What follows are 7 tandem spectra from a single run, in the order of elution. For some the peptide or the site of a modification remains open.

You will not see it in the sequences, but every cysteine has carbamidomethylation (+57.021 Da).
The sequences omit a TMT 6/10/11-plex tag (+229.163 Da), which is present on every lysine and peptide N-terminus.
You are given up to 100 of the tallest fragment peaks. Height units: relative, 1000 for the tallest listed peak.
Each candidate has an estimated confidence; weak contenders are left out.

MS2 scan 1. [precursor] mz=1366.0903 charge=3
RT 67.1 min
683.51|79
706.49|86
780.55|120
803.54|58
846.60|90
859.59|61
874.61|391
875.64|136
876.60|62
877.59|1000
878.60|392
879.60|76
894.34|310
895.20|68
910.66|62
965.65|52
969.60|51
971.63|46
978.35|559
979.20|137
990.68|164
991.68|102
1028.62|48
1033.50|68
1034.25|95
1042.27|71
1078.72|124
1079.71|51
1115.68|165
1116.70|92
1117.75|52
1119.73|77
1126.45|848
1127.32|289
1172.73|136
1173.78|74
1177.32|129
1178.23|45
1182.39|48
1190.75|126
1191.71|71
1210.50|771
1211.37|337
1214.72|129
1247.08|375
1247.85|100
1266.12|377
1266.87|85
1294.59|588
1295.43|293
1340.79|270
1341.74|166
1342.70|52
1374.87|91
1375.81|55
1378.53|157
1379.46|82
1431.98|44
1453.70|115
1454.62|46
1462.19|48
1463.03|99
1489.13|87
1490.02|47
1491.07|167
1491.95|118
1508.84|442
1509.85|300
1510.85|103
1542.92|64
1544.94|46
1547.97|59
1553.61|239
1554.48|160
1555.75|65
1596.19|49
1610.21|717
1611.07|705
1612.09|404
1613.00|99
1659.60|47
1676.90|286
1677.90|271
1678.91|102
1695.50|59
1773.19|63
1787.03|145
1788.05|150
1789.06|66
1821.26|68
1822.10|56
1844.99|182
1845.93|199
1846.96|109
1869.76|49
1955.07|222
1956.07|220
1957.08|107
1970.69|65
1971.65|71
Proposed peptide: AGPPPGPAPGSGPAPAPAPAPAQPAPAAKAELPPGSYK picked at isotope +1
Assignment confidence: 70%
Could also be: AGPPPGPAPGSGPAPAPAPAPAQ[+0.9840]PAPAAKAELPPGSYK 15%
The 1 Da shift has two readings: isotope or deamidation.
Fragment matches under the best match:
| m/z | ion |
|---|---|
| 683.51 | y4 |
| 780.55 | y5 +P |
| 877.59 | y6 +P |
| 990.68 | y7 +L |
| 1190.75 | y9 +AE |
| 1547.97 | y10 +K |
| 1787.03 | y13 +PAA |
| 894.34 | y13++ |
| 1955.07 | y15 +PA |
| 978.35 | y15++ |
| 1126.45 | y18++ +PAQ |
| 1210.50 | y20++ +PA |
| 1294.59 | y22++ +PA |
| 1378.53 | y24++ +PA |
| 1491.07 | y27++ +GPA |
| 1695.50 | y32++ |
| 1821.26 | y35++ +PPG |
| 1214.72 | y35+++ |
| 1869.76 | y36++ +P |
| 1247.08 | y36+++ |
| 706.49 | b6 |
| 803.54 | b7 +P |
| 874.61 | b8 +A |
| 971.63 | b9 +P |
| 1028.62 | b10 +G |
| 1115.68 | b11 +S |
| 1340.79 | b14 +GPA |
| 1508.84 | b16 +PA |
| 1676.90 | b18 +PA |
| 1844.99 | b20 +PA |
| 1489.13 | b30++ |
| 1553.61 | b31++ +E |
| 1610.21 | b32++ +L |
| 859.59 | y6-H2O |
| 1172.73 | b12 or y9-H2O |
| 1266.12 | y37+++ or b28-H2O++ |
| 1453.70 | b29++ or y26-H2O++ |
| 875.64 | b8 isotope |
| 878.60 | y6 isotope |
| 991.68 | y7 isotope |
| 1116.70 | b11 isotope |
| 1191.71 | y9 isotope |
| 1341.74 | b14 isotope |
| 1509.85 | b16 isotope |
| 1677.90 | b18 isotope |
| 1788.05 | y13 isotope |
| 1845.93 | b20 isotope |
| 1956.07 | y15 isotope |

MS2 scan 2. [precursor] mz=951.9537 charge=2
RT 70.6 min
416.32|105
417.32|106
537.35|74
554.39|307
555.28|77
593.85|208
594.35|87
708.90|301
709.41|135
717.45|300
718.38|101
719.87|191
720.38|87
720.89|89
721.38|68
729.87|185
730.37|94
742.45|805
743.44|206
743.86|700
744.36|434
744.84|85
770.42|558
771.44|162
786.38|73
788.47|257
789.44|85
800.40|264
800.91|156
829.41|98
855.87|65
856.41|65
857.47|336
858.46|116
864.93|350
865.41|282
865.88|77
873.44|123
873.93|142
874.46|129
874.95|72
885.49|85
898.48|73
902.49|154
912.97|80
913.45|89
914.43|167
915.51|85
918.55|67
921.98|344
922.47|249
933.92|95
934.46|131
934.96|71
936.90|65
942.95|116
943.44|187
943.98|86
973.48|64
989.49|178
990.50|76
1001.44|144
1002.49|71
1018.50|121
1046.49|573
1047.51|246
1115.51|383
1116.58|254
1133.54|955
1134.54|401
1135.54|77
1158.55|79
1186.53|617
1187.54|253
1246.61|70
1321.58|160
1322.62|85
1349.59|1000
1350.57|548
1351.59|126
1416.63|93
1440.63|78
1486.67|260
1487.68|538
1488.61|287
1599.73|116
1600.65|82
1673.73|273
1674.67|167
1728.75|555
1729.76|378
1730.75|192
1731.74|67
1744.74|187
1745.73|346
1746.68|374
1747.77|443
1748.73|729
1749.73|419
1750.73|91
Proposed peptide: WD[-18.0106]AWSGSNAYHIER
Assignment confidence: 85%
Fragment matches:
| m/z | ion |
|---|---|
| 417.32 | y3 +IER |
| 554.39 | y4 +H |
| 717.45 | y5 +Y |
| 788.47 | y6 +A |
| 902.49 | y7 +N |
| 989.49 | y8 +S |
| 1046.49 | y9 +G |
| 1133.54 | y10 +S |
| 1487.68 | y13 +D[-18.0106]AW |
| 744.36 | y13++ |
| 416.32 | b1 +W |
| 770.42 | b4 +D[-18.0106]AW |
| 857.47 | b5 +S |
| 914.43 | b6 +G |
| 1001.44 | b7 +S |
| 1115.51 | b8 +N |
| 1186.53 | b9 +A |
| 1349.59 | b10 +Y |
| 1486.67 | b11 +H |
| 743.86 | b11++ |
| 1599.73 | b12 +I |
| 800.40 | b12++ |
| 1728.75 | b13 +E |
| 864.93 | b13++ |
| 537.35 | y4-NH3 |
| 829.41 | a5 |
| 973.48 | a7 |
| 1158.55 | a9 |
| 1321.58 | a10 |
| 942.95 | parent-H2O++ |
| 555.28 | y4 isotope |
| 718.38 | y5 isotope |
| 771.44 | b4 isotope |
| 789.44 | y6 isotope |
| 858.46 | b5 isotope |
| 915.51 | b6 isotope |
| 990.50 | y8 isotope |
| 1002.49 | b7 isotope |
| 1047.51 | y9 isotope |
| 1116.58 | b8 isotope |
| 1134.54 | y10 isotope |
| 1187.54 | b9 isotope |
| 1350.57 | b10 isotope |
| 1488.61 | y13 isotope |
| 1600.65 | b12 isotope |
| 1729.76 | b13 isotope |

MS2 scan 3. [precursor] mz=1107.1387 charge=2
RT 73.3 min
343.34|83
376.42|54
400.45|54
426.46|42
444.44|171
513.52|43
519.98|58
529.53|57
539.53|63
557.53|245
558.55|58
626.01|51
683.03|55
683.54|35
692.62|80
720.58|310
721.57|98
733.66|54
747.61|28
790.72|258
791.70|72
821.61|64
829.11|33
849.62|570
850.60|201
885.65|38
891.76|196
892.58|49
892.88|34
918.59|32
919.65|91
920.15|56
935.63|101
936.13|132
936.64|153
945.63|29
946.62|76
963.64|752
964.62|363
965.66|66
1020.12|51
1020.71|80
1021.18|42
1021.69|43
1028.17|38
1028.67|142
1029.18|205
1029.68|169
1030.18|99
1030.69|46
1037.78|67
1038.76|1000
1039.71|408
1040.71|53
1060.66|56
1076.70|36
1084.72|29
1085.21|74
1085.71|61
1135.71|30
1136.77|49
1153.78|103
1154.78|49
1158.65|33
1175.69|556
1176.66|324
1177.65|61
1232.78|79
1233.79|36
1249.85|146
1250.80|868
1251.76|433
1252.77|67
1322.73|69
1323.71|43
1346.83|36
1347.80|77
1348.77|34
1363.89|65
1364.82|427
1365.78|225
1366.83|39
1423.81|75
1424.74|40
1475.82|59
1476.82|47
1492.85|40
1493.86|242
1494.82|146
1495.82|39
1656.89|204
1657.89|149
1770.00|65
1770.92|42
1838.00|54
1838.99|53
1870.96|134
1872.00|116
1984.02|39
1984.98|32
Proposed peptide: ITLYENPN[+0.9840]FTGKK
Assignment confidence: 99%
Fragment matches:
| m/z | ion |
|---|---|
| 376.42 | y1 +K |
| 733.66 | y2 +K |
| 790.72 | y3 +G |
| 891.76 | y4 +T |
| 1038.76 | y5 +F |
| 1153.78 | y6 +N[+0.9840] |
| 1250.80 | y7 +P |
| 626.01 | y7++ |
| 1364.82 | y8 +N |
| 683.03 | y8++ |
| 1493.86 | y9 +E |
| 747.61 | y9++ |
| 1656.89 | y10 +Y |
| 829.11 | y10++ |
| 1770.00 | y11 +L |
| 885.65 | y11++ |
| 1870.96 | y12 +T |
| 936.13 | y12++ |
| 343.34 | b1 +I |
| 444.44 | b2 +T |
| 557.53 | b3 +L |
| 720.58 | b4 +Y |
| 849.62 | b5 +E |
| 963.64 | b6 +N |
| 1060.66 | b7 +P |
| 1175.69 | b8 +N[+0.9840] |
| 1322.73 | b9 +F |
| 1423.81 | b10 +T |
| 1838.00 | b12 +GK |
| 919.65 | b12++ |
| 1020.71 | y5-H2O |
| 1135.71 | y6-H2O |
| 1136.77 | y6-NH3 |
| 1232.78 | y7-H2O |
| 1346.83 | y8-H2O |
| 1347.80 | y8-NH3 |
| 426.46 | b2-H2O |
| 539.53 | b3-H2O |
| 945.63 | b6-H2O |
| 946.62 | b6-NH3 |
| 1158.65 | b8-NH3 |
| 529.53 | a3 |
| 692.62 | a4 |
| 821.61 | a5 |
| 935.63 | a6 |
| 558.55 | b3 isotope |
| 721.57 | b4 isotope |
| 791.70 | y3 isotope |
| 850.60 | b5 isotope |
| 892.58 | y4 isotope |
| 964.62 | b6 isotope |
| 1039.71 | y5 isotope |
| 1154.78 | y6 isotope |
| 1176.66 | b8 isotope |
| 1251.76 | y7 isotope |
| 1323.71 | b9 isotope |
| 1348.77 | y8-NH3 isotope |
| 1365.78 | y8 isotope |
| 1424.74 | b10 isotope |
| 1494.82 | y9 isotope |
| 1657.89 | y10 isotope |
| 1770.92 | y11 isotope |
| 1838.99 | b12 isotope |
| 1872.00 | y12 isotope |

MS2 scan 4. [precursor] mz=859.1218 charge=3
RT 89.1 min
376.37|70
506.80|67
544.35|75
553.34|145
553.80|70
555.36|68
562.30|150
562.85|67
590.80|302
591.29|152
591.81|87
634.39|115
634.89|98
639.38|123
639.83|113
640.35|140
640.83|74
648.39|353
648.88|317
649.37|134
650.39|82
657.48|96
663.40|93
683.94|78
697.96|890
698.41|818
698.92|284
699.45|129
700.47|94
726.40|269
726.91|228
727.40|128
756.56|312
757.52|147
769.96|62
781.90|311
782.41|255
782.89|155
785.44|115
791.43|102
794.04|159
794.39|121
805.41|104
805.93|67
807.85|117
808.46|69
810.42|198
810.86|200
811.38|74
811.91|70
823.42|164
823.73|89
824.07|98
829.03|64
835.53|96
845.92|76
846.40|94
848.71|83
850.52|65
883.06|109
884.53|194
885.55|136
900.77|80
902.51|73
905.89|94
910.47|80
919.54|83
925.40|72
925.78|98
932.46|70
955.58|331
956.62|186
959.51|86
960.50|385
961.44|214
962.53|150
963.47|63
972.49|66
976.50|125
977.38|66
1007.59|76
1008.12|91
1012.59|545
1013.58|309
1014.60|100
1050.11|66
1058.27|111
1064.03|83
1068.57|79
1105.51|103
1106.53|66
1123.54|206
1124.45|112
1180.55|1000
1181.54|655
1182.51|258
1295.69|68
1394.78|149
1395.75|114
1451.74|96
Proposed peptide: AGSVLVQAGPWVGYEQ[-17.0265]ANCK
Assignment confidence: 35%
Fragment matches:
| m/z | ion |
|---|---|
| 376.37 | y1 +K |
| 650.39 | y3 +NC |
| 961.44 | y6 +EQ[-17.0265]A |
| 562.85 | y7++ +Y |
| 1181.54 | y8 +G |
| 591.29 | y8++ |
| 782.41 | y11++ +PWV |
| 810.86 | y12++ +G |
| 846.40 | y13++ +A |
| 910.47 | y14++ +Q |
| 544.35 | b4 |
| 657.48 | b5 +L |
| 756.56 | b6 +V |
| 884.53 | b7 +Q |
| 955.58 | b8 +A |
| 1012.59 | b9 +G |
| 555.36 | b10++ +P |
| 1295.69 | b11 +W |
| 648.39 | b11++ |
| 1394.78 | b12 +V |
| 697.96 | b12++ |
| 1451.74 | b13 +G |
| 726.40 | b13++ |
| 807.85 | b14++ +Y |
| 1007.59 | y16-H2O++ |
| 639.38 | b5-H2O or b11-H2O++ |
| 757.52 | b6 isotope |
| 885.55 | b7 isotope |
| 956.62 | b8 isotope |
| 962.53 | y6 isotope |
| 1013.58 | b9 isotope |
| 1182.51 | y8 isotope |
| 1395.75 | b12 isotope |

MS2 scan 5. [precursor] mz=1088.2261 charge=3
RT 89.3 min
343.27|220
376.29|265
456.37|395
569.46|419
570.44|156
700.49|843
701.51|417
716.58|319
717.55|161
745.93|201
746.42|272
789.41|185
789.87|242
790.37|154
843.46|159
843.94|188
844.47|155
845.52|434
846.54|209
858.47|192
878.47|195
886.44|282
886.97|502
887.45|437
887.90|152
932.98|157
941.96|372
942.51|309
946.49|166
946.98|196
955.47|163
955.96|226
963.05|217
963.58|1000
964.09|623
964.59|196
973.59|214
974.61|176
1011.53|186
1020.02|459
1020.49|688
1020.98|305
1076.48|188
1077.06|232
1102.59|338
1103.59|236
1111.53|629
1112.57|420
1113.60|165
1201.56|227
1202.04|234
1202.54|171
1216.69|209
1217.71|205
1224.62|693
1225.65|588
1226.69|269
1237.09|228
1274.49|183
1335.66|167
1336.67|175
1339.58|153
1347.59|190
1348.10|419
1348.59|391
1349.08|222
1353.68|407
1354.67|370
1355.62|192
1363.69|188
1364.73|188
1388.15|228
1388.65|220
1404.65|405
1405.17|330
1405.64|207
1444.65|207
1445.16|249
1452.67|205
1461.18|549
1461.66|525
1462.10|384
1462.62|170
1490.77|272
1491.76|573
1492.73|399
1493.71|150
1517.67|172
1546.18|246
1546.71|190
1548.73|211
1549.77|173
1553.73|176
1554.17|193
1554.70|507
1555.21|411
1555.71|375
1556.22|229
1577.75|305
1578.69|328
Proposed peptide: IIIFEQENFQGHSHELN[-17.0265]GPCPNLK
Assignment confidence: 70%
Fragment matches:
| m/z | ion |
|---|---|
| 376.29 | y1 +K |
| 700.49 | y4 +PNL |
| 1111.53 | y8 |
| 1224.62 | y9 +L |
| 1353.68 | y10 +E |
| 1490.77 | y11 +H |
| 745.93 | y11++ |
| 1577.75 | y12 +S |
| 789.87 | y12++ |
| 886.44 | y14++ +GH |
| 1348.10 | y21++ |
| 1404.65 | y22++ +I |
| 1461.18 | y23++ +I |
| 343.27 | b1 +I |
| 456.37 | b2 +I |
| 569.46 | b3 +I |
| 716.58 | b4 +F |
| 845.52 | b5 +E |
| 973.59 | b6 +Q |
| 1102.59 | b7 +E |
| 1216.69 | b8 +N |
| 1363.69 | b9 +F |
| 1491.76 | b10 +Q |
| 1548.73 | b11 +G |
| 955.96 | b14++ +HSH |
| 1020.49 | b15++ +E |
| 1076.48 | b16++ +L |
| 1202.04 | b19++ +N[-17.0265]GP |
| 1388.15 | b22++ +CPN |
| 1444.65 | b23++ +L |
| 1336.67 | y10-NH3 |
| 946.49 | b14-H2O++ |
| 843.46 | b12++ or y5-NH3 |
| 887.45 | b13++ or b21+++ |
| 570.44 | b3 isotope |
| 701.51 | y4 isotope |
| 717.55 | b4 isotope |
| 846.54 | b5 isotope |
| 1103.59 | b7 isotope |
| 1112.57 | y8 isotope |
| 1225.65 | y9 isotope |
| 1354.67 | y10 isotope |
| 1364.73 | b9 isotope |
| 1492.73 | b10 isotope |
| 1549.77 | b11 isotope |
| 1578.69 | y12 isotope |

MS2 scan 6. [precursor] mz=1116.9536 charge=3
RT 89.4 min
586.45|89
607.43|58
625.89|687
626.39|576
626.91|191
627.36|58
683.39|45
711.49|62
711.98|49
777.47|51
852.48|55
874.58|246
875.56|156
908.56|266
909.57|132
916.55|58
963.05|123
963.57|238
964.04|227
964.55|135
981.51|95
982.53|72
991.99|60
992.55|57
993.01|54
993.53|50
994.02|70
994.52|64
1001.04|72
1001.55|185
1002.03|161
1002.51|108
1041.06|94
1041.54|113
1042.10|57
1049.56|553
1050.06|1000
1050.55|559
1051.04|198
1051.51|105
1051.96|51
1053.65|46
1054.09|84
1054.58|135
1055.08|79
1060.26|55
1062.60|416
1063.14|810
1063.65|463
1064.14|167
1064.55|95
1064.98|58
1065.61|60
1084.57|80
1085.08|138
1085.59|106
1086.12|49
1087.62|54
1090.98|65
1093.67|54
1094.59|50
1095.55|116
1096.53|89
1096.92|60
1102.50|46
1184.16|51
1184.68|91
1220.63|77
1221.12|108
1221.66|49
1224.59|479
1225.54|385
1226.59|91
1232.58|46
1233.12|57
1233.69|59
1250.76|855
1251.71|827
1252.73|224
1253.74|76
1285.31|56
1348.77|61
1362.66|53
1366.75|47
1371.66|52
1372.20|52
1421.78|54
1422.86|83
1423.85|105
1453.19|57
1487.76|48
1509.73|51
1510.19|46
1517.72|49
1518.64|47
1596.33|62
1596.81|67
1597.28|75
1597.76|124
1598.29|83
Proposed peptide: TLYSSAENEPPVPLVRN[+0.9840]WRPPQPIK picked at isotope +1
Assignment confidence: 65%
Fragment matches:
| m/z | ion |
|---|---|
| 586.45 | y3 +PIK |
| 908.56 | y6 +PPQ |
| 1250.76 | y8 +WR |
| 625.89 | y8++ |
| 1063.14 | y16++ |
| 1184.68 | y18++ +NE |
| 607.43 | b3 +TLY |
| 852.48 | b6 +SSA |
| 981.51 | b7 +E |
| 1095.55 | b8 +N |
| 1224.59 | b9 +E |
| 1517.72 | b12 +PPV |
| 1049.56 | b17++ |
| 1221.12 | b19++ +WR |
| 1348.77 | y9-NH3 |
| 963.57 | b7-H2O |
| 909.57 | y6 isotope |
| 982.53 | b7 isotope |
| 1096.53 | b8 isotope |
| 1225.54 | b9 isotope |
| 1251.71 | y8 isotope |
| 1518.64 | b12 isotope |

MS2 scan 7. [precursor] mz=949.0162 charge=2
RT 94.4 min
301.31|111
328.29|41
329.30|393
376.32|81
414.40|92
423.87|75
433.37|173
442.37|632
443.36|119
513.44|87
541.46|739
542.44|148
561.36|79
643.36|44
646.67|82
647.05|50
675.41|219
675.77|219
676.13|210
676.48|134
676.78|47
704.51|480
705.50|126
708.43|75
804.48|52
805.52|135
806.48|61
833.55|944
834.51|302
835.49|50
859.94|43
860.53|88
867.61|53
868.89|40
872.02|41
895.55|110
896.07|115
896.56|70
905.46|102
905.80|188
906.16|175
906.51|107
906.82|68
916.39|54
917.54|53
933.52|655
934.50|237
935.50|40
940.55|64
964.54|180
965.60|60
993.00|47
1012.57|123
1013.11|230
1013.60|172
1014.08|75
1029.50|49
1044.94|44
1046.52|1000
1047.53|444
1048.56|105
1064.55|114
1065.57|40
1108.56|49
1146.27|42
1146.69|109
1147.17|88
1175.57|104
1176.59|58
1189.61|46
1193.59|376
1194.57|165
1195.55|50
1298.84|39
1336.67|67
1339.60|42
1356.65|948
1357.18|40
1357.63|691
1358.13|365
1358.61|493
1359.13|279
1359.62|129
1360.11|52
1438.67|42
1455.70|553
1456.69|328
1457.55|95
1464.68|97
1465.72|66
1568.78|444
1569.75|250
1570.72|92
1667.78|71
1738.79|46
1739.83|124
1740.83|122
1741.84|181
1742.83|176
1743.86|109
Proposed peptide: VIVYEME[-18.0106]NFQGK
Assignment confidence: 90%
Fragment matches:
| m/z | ion |
|---|---|
| 376.32 | y1 +K |
| 433.37 | y2 +G |
| 561.36 | y3 +Q |
| 708.43 | y4 +F |
| 933.52 | y6 +E[-18.0106]N |
| 1064.55 | y7 +M |
| 1193.59 | y8 +E |
| 1356.65 | y9 +Y |
| 1455.70 | y10 +V |
| 1568.78 | y11 +I |
| 329.30 | b1 +V |
| 442.37 | b2 +I |
| 541.46 | b3 +V |
| 704.51 | b4 +Y |
| 833.55 | b5 +E |
| 964.54 | b6 +M |
| 1189.61 | b8 +E[-18.0106]N |
| 1336.67 | b9 +F |
| 1464.68 | b10 +Q |
| 804.48 | y5-H2O |
| 1175.57 | y8-H2O |
| 1339.60 | y9-NH3 |
| 1438.67 | y10-NH3 |
| 301.31 | a1 |
| 414.40 | a2 |
| 513.44 | a3 |
| 805.52 | a5 or y5-NH3 |
| 443.36 | b2 isotope |
| 542.44 | b3 isotope |
| 705.50 | b4 isotope |
| 834.51 | b5 isotope |
| 934.50 | y6 isotope |
| 965.60 | b6 isotope |
| 1065.57 | y7 isotope |
| 1194.57 | y8 isotope |
| 1456.69 | y10 isotope |
| 1465.72 | b10 isotope |
| 1569.75 | y11 isotope |

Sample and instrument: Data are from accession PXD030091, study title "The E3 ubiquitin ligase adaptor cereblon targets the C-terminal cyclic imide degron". The study's record names Homo sapiens and Bos taurus. The study maps C-terminal cyclic imide post-translational modifications in proteins and tests whether the E3 ligase adaptor cereblon recognises them as degrons. Proteomes of tissues (red blood cells, bovine lens) and human cell lines were profiled by TMT-labelled quantitative proteomics to see how cereblon regulates these modifications globally. S-trap cleanup and on-trap trypsin digestion (47 °C, 1 h); TMT isobaric labelling quenched with Tris; high-pH reversed-phase fractionation quenched with formic acid; LC-MS/MS on Orbitrap Fusion Lumos. Enzyme used for proteolysis: trypsin. Recorded with CID fragmentation (instrument: Orbitrap Fusion Lumos). Fragments were measured at unit resolution, so match them within 0.5 m/z.